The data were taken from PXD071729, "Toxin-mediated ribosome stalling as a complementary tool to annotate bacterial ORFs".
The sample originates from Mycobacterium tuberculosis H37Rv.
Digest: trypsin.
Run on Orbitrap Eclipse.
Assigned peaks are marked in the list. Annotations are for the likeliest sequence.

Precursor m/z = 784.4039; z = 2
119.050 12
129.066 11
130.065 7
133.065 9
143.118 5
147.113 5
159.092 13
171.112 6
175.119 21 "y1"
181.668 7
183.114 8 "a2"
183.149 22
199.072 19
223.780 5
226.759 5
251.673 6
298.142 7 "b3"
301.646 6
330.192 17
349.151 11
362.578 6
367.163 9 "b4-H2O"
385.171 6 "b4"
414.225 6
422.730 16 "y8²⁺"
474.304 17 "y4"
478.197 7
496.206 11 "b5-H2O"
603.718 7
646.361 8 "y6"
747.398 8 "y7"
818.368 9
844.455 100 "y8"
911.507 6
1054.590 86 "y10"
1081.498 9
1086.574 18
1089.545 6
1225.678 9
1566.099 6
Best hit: [Gln->pyro-Glu]-QVSSEPLPTGDVTVR
Probability correct: 0.99
Alternatives: none close
PTMs: cyclisation to pyroglutamate on the N-terminus
Formula: C67H110N18O25
Calculated mass: 1566.7890 Da
Error: +2.7 ppm
Intensity explained: 54%
Protein: Probable arylsulfatase AtsB (Aryl-sulfate sulphohydrolase) (Sulfatase) (atsB, O65931)
Location: 853-867
Organism: Mycobacterium tuberculosis
Measured neutral mass: 1566.793 Da
Order not fixed by the main ion series: Q1-S3, P6-L7, G10-D11, V12-V14